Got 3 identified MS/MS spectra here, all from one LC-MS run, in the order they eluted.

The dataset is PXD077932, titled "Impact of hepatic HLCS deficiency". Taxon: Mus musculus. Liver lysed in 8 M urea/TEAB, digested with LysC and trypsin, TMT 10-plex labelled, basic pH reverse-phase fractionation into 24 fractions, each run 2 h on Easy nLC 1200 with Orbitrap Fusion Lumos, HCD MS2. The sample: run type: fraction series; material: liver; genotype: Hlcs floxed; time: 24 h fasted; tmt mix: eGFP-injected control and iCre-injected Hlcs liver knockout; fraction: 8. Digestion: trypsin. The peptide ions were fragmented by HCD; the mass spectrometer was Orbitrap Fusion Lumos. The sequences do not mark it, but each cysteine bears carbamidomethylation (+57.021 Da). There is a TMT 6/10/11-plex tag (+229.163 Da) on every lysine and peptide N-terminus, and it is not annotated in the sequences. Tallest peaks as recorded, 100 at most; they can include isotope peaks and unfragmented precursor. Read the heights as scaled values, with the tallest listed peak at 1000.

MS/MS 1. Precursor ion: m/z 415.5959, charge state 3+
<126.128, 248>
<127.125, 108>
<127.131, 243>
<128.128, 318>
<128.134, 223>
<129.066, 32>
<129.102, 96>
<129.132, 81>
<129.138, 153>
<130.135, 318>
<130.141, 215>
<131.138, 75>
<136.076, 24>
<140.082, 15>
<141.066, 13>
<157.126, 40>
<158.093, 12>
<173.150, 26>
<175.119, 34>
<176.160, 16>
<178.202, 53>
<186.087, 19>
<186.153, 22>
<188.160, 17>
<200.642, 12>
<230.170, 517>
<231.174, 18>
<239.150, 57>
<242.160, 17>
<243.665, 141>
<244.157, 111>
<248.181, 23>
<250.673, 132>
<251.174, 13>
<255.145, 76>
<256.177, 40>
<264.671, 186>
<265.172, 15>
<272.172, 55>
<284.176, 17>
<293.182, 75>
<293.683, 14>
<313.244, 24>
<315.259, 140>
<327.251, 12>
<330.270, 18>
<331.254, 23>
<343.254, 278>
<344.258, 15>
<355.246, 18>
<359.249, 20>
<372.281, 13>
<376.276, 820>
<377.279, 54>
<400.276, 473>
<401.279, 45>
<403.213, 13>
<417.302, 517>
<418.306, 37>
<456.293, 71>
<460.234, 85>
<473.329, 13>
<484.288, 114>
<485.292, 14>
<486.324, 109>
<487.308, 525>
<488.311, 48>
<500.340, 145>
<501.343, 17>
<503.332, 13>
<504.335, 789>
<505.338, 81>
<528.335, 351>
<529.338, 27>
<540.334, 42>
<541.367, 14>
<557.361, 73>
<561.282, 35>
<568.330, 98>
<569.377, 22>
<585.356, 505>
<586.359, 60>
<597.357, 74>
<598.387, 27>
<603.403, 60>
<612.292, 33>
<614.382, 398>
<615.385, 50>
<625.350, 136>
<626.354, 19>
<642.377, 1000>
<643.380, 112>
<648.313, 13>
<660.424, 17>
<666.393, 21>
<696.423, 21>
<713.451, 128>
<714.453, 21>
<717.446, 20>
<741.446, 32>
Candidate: LGQGGVQK
Confidence in the match: 0.99
Calculated mass: 1243.7654 Da
Explained intensity: 79%
Measured neutral mass: 1243.766 Da
Annotated peaks:
ion	m/z
b5	642.377
y1	376.276
y2	504.335
y2-NH3	487.308
cleaved tag	230.170
b4	585.356
b2	400.276
a5	614.382
b3	528.335
tag reporter	128.128
tag reporter	130.135
b1	343.254
tag reporter	126.128
tag reporter	127.131
tag reporter	128.134
tag reporter	130.141
tag reporter	129.138
a3	500.340
a1	315.259
b5-NH3	625.350
a6	713.451
b5 isotope	643.380
y2-NH3(2+)	244.157
y2-H2O	486.324
tag reporter	127.125
b4-NH3	568.330
tag reporter	129.132
y2 isotope	505.338
tag reporter	131.138
a4	557.361
b4 isotope	586.359
y3	603.403
y1 isotope	377.279
a5 isotope	615.385
y2-NH3 isotope	488.311
b2 isotope	401.279
b6	741.446
b3 isotope	529.338
a6 isotope	714.453
y5	717.446
y1-NH3	359.249
GQ internal	186.087
b5-NH3 isotope	626.354
cleaved tag isotope	231.174
a3 isotope	501.343
y4	660.424
b1 isotope	344.258
a2	372.281
GQ-CO internal	158.093

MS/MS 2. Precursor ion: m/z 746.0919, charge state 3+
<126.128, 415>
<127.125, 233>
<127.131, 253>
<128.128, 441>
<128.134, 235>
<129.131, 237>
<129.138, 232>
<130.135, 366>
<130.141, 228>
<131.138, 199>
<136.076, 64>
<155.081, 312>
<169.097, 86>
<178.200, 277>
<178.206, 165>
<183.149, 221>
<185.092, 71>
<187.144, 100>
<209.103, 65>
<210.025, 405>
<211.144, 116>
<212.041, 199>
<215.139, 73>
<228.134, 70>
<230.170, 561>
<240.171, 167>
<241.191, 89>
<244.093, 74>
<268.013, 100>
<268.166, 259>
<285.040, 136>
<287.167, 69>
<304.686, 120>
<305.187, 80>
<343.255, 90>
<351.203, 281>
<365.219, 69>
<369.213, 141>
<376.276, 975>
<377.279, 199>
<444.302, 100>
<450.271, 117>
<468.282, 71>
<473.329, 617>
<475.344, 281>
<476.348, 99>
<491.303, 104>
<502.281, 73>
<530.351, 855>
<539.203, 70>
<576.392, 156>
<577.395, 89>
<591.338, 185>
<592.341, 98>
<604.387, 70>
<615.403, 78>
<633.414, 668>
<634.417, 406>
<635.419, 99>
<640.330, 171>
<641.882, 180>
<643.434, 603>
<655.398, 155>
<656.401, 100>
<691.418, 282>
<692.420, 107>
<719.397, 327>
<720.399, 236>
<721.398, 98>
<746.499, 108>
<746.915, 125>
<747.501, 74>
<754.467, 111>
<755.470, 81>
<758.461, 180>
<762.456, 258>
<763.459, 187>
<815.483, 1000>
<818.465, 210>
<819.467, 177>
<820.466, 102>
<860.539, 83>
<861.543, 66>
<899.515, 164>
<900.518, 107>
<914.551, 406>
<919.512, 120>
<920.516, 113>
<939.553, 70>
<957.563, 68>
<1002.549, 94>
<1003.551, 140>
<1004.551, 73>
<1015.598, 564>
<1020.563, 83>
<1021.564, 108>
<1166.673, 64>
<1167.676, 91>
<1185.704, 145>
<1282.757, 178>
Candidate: LTM[Oxidation]QVTTLNENLGTVK
Confidence in the match: 0.99
Calculated mass: 2235.2550 Da
Explained intensity: 45%
Measured neutral mass: 2235.254 Da
Annotated peaks:
ion	m/z
y1	376.276
y4	633.414
cleaved tag	230.170
tag reporter	128.128
tag reporter	126.128
y4 isotope	634.417
tag reporter	130.135
b4	719.397
y2	475.344
tag reporter	127.131
tag reporter	129.131
b4 isotope	720.399
tag reporter	128.134
tag reporter	127.125
tag reporter	129.138
tag reporter	130.141
b5	818.465
tag reporter	131.138
y1 isotope	377.279
b3	591.338
b5 isotope	819.467
y3	576.392
b4-CH4SO	655.398
b6	919.512
b6 isotope	920.516
b5-CH4SO	754.467
b5 2nd isotope	820.466
b4-CH4SO isotope	656.401
b2	444.302
y2 isotope	476.348
y4 2nd isotope	635.419
b4 2nd isotope	721.398
b3 isotope	592.341
b7-H2O	1002.549
b1	343.255
y3 isotope	577.395
y6	860.539
b7	1020.563
b5-CH4SO isotope	755.470
y4-H2O	615.403
y6 isotope	861.543

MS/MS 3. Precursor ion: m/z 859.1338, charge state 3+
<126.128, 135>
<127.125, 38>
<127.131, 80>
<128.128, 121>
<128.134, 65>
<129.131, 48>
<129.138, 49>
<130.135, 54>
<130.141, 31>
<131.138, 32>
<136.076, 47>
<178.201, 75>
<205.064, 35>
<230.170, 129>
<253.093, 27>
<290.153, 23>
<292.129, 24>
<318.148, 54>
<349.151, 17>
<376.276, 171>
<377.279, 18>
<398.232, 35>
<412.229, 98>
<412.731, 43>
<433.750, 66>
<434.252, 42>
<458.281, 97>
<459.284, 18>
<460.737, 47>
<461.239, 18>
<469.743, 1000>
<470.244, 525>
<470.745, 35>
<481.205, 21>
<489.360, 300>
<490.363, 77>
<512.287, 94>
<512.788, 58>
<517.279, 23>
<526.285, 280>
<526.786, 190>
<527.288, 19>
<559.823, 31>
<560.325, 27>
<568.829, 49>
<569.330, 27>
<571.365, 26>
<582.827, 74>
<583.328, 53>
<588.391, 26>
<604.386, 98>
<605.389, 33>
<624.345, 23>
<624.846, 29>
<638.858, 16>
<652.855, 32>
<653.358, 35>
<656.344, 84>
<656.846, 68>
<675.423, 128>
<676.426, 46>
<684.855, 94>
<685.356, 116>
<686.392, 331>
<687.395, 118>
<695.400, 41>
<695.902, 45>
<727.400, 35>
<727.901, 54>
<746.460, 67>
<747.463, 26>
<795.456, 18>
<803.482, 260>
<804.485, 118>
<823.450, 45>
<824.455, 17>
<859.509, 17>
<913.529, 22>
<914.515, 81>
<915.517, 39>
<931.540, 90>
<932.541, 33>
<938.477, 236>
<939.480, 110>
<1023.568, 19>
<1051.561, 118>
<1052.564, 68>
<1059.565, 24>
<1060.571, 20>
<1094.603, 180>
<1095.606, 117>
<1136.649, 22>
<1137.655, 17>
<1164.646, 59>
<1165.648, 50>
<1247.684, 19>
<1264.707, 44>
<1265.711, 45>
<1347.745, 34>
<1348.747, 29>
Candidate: IDLDHDLIM[Oxidation]GIYQGAADLK
Confidence in the match: 0.99
Calculated mass: 2574.3769 Da
Explained intensity: 90%
Measured neutral mass: 2574.380 Da
Annotated peaks:
ion	m/z
b6(2+)	469.743
b6(2+) isotope	470.244
b4	686.392
y2	489.360
b7(2+)	526.285
y6	803.482
b6	938.477
b7(2+) isotope	526.786
y8	1094.603
y1	376.276
tag reporter	126.128
cleaved tag	230.170
y4	675.423
tag reporter	128.128
b7	1051.561
y6 isotope	804.485
b4 isotope	687.395
y8 isotope	1095.606
b10(2+) isotope	685.356
b6 isotope	939.480
y3	604.386
b5(2+)	412.229
b2	458.281
b10(2+)	684.855
y7	931.540
b9(2+)	656.344
y7-NH3	914.515
tag reporter	127.131
y2 isotope	490.363
b8(2+)	582.827
b7 isotope	1052.564
b9(2+) isotope	656.846
y5	746.460
tag reporter	128.134
b8	1164.646
IM[Oxidation]G internal	318.148
tag reporter	130.135
b8(2+) isotope	583.328
b8 isotope	1165.648
tag reporter	129.138
tag reporter	129.131
immonium Y	136.076
b6-H2O(2+)	460.737
y4 isotope	676.426
y10 isotope	1265.711
b5	823.450
y10	1264.707
b5(2+) isotope	412.731
y7-NH3 isotope	915.517
tag reporter	127.125
M[Oxidation]G internal	205.064
b6(2+) 2nd isotope	470.745
y11-CH4SO	1347.745
y7 isotope	932.541
y3 isotope	605.389
tag reporter	131.138
tag reporter	130.141
y10-NH3(2+) isotope	624.846
y11-CH4SO isotope	1348.747
DH internal	253.093
b3	571.365
y5 isotope	747.463
y17(2+)	1059.565
YQ internal	292.129
b7-H2O(2+)	517.279
y10-NH3(2+)	624.345
y7-H2O	913.529
a8	1136.649
DLDH internal	481.205
y10-NH3	1247.684
a7	1023.568
b7(2+) 2nd isotope	527.288
b2 isotope	459.284
a5	795.456
b6-H2O(2+) isotope	461.239
y1 isotope	377.279
YQG internal	349.151
b5 isotope	824.455
a8 isotope	1137.655